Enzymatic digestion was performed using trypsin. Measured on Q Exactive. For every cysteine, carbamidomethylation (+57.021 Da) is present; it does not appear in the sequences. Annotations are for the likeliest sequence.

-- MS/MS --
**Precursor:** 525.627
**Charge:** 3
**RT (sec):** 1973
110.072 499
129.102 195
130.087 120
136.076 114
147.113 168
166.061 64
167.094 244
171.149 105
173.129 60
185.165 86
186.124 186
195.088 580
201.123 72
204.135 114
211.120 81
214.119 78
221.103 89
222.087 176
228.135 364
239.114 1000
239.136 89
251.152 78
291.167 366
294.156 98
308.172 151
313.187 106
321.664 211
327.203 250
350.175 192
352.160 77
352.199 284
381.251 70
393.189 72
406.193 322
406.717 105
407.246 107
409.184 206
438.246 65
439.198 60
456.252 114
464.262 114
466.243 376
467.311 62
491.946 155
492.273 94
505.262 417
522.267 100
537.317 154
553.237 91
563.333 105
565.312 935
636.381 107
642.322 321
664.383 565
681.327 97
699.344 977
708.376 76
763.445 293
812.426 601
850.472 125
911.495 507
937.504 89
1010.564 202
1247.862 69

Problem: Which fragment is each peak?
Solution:
ion	m/z
b2	239.114
y7	699.344
b5	565.312
y8	812.426
y4-NH3++	195.088
b6	664.383
y9	911.495
Imm-H	110.072
y5	505.262
b4	466.243
y3	291.167
internal LN	228.135
y4	406.193
y6	642.322
b7	763.445
b3	352.199
internal LNV	327.203
y6++	321.664
internal GHVD	409.184
y10	1010.564
y1-H2O	129.102
y7++	350.175
y2-H2O	186.124
y1	147.113
y14+++	491.946
a5	537.317
internal IGH	308.172
y1-NH3	130.087
internal HLNV	464.262
y9++	456.252
y2	204.135
a6	636.381
internal NVV	313.187
y8++	406.717
internal GHV	294.156
y7-H2O	681.327
b2-H2O	221.103
a2	211.120
internal NV	214.119
internal HL	251.152
internal HVD	352.160
a4	438.246
internal HVDS	439.198

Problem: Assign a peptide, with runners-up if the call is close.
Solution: THLNVVVIGHVDSGK (high)